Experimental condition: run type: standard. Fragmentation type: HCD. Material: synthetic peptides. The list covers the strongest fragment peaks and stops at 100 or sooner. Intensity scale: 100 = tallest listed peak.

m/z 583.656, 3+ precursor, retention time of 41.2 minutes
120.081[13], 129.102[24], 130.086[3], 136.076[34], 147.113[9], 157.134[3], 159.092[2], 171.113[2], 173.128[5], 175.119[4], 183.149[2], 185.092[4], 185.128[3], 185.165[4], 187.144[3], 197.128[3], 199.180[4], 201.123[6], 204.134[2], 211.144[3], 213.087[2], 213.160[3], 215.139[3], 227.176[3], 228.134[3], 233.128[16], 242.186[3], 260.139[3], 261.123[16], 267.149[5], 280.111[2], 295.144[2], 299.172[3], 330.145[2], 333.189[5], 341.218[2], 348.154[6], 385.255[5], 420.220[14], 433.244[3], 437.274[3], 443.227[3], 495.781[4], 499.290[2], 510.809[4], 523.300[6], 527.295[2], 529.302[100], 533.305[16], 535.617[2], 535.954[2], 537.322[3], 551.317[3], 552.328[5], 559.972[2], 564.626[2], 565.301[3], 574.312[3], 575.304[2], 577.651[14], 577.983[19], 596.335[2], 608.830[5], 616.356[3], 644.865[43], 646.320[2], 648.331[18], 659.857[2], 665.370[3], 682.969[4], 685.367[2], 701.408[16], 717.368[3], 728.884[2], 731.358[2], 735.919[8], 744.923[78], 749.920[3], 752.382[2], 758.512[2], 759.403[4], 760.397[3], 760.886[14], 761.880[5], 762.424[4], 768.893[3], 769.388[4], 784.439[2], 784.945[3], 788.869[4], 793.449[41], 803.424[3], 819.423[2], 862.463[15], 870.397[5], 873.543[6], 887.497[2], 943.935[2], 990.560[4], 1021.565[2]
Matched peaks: 175.12 y1 | 333.19 y3 | 420.22 y4 | 533.31 y5 | 648.33 y6 | 862.46 y8 | 990.56 y9 | 495.78 y9(2+) | 552.33 y10(2+) | 616.36 y11(2+) | 644.87 y12(2+) | 701.41 y13(2+) | 744.92 y14(2+) | 793.45 y15(2+) | 529.30 y15(3+) | 261.12 b2 | 348.15 b3 | 646.32 b6 | 759.40 b7 | 887.50 b8 | 551.32 b10(2+) | 608.83 b11(2+) | 665.37 b12(2+) | 735.92 y14-H2O(2+) | 784.44 y15-H2O(2+) | 330.15 b3-H2O | 443.23 b4-H2O | 728.88 b14-NH3(2+) | 233.13 a2 | 577.65 p-H2O(3+) | 577.98 p-NH3(3+) | 171.11 internal IG | 173.13 internal SI-CO | 185.09 internal PS | 187.14 internal TL-CO | 197.13 internal TL-H2O | 201.12 internal SI | 215.14 internal TL | 242.19 internal LK | 299.17 internal IGQ | 136.08 immonium Y | 784.95 y15-H2O(2+) M+1
Top hit: YPSIGQLKTLDLSGTR
Confidence in the match: confident, 99%
Modified residues: none
Calculated mass: 1747.9468 Da
Cleavages seen: 13 of 15